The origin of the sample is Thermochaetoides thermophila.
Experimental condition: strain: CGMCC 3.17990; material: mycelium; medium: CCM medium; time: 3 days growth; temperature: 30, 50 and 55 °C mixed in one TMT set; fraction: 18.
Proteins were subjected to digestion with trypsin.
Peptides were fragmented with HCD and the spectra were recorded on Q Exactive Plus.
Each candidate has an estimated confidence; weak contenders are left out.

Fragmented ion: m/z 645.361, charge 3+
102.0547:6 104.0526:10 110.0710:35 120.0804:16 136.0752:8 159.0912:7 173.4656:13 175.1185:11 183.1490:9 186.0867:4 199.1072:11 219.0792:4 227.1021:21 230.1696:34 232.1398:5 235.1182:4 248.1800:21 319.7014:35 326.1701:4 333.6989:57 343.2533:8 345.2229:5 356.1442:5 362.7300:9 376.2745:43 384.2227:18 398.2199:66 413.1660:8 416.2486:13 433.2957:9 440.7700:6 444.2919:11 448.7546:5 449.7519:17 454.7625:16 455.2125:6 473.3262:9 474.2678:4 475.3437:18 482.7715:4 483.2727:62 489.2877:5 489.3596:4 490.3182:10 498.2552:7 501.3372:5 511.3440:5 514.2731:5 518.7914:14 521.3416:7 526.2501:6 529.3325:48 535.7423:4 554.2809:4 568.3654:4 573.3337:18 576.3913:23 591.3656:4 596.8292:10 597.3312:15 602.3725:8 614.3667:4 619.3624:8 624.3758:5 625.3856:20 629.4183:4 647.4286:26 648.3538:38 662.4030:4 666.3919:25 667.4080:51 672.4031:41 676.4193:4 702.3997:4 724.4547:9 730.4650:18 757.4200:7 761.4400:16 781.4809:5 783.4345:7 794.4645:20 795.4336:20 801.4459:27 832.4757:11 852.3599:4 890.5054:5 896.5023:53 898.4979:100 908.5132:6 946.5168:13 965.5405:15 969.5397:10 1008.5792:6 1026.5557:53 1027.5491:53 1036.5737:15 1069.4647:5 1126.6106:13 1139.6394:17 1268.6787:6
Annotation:
ion	m/z
y1	175.1185
y2	232.1398
y3	345.2229
y4	444.2919
y5	573.3337
y6	672.4031
y7	801.4459
y8	898.4979
y8++	449.7519
y9	969.5397
y10	1026.5557
y11	1139.6394
y12	1268.6787
b1	416.2486
b2	529.3325
b3	666.3919
b3++	333.6989
b4	795.4336
b4++	398.2199
b5	908.5132
b5++	454.7625
b6	965.5405
b6++	483.2727
b7	1036.5737
b7++	518.7914
y7-H2O	783.4345
b5-H2O	890.5054
b6-H2O++	474.2678
a2	501.3372
a7	1008.5792
internal PE-CO	199.1072
internal PE	227.1021
internal PEV	326.1701
internal PEVE	455.2125
internal PEVEV	554.2809
immonium E	102.0547
immonium H	110.0710
immonium W	159.0912
cleaved tag	230.1696
Candidate: (+229.16)-WIHELGAPEVEVIGR (prob. 0.99)
Mods: a TMT 6/10/11-plex tag on the N-terminus | Monoisotopic mass: 1933.0624 Da | Intensity explained: 52% | Cleavages seen: 14 of 14 | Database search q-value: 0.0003 | Source protein: histone acetyltransferase (CTHT_0050310, G0SCV1) | Species: Chaetomium thermophilum | Precursor neutral mass: 1933.061 Da